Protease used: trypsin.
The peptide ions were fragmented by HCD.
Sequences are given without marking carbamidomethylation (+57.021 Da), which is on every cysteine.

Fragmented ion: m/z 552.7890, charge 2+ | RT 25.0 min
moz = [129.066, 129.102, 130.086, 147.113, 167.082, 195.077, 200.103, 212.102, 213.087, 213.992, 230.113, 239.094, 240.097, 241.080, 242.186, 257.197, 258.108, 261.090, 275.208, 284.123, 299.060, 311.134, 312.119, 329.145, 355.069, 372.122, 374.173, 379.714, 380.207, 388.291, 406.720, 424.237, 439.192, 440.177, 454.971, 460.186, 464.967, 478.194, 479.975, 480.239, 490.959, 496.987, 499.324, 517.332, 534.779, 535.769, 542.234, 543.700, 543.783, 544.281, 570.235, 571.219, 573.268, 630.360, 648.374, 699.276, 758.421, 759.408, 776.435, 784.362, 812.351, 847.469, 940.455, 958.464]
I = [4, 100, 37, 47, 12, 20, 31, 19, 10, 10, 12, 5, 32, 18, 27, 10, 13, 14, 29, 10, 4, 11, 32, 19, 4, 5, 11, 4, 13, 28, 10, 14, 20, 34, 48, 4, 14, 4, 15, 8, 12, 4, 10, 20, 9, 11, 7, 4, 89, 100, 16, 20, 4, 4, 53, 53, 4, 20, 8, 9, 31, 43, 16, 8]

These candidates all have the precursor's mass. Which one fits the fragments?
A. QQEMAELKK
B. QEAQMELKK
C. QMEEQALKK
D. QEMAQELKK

Answer: B
Compare the matched b and y ions: 5 for A, 11 for B, 4 for C and 9 for D.

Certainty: almost certain
Matched peaks: [(544.281, "precursor-NH3(2+)"), (129.102, "y1-H2O"), (543.783, "precursor-H2O(2+)"), (699.276, "b6-H2O"), (648.374, "y5"), (147.113, "y1"), (847.469, "y7"), (130.086, "y1-NH3"), (440.177, "b4-NH3"), (312.119, "b3-NH3"), (240.097, "b2-H2O"), (200.103, "internal-AQ"), (812.351, "b7-H2O"), (275.208, "y2"), (388.291, "y3"), (242.186, "internal-LK"), (759.408, "y6-NH3"), (571.219, "b5-NH3"), (439.192, "b4-H2O"), (517.332, "y4"), (329.145, "b3"), (241.080, "b2-NH3"), (940.455, "b8-H2O"), (570.235, "b5-H2O"), (424.237, "y7(2+)"), (261.090, "internal-ME"), (380.207, "y6-NH3(2+)"), (258.108, "b2"), (230.113, "a2"), (311.134, "b3-H2O"), (374.173, "internal-MEL"), (257.197, "y2-H2O"), (499.324, "y4-H2O"), (776.435, "y6"), (958.464, "b8"), (460.186, "internal-EAQM"), (630.360, "y5-H2O"), (758.421, "y6-H2O"), (379.714, "y6-H2O(2+)")]